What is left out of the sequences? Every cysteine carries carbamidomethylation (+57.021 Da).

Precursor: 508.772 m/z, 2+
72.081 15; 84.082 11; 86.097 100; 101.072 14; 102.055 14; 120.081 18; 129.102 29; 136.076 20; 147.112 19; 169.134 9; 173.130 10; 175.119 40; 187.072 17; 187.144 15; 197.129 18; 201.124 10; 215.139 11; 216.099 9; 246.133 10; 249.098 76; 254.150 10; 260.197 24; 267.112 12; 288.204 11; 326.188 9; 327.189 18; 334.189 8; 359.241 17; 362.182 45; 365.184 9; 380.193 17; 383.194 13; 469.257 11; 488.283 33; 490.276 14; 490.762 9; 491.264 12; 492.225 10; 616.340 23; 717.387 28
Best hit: EGLTQEALR
Assignment confidence: very strong
PTMs: none
Formula: C42H73N13O16
Calculated monoisotopic mass: 1015.5298 Da
Matched intensity: 39%
Cleavages seen: 7 of 8
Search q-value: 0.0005
From protein: Inter-alpha-trypsin inhibitor heavy chain H4-like (PSYICH_LOCUS13142, A0A9P0D8H6)
Position in protein: 618-626
Species: Psylliodes chrysocephalus
Neutral mass: 1015.529 Da
Order not fixed by the main ion series: E1-G2
What each peak is:
- imm(L/I), 86.097
- imm(Q), 101.072
- a1, 102.055
- y1, 175.119
- b2, 187.072
- y2, 288.204
- y3, 359.241
- b4-H2O, 383.194
- y4, 488.283
- y5, 616.340
- y6, 717.387

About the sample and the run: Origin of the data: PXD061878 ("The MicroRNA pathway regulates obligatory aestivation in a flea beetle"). The sample was taken from Psylliodes chrysocephalus. Proteolysis was carried out with trypsin. The fragmentation method was HCD, and the measurements were made on Q Exactive.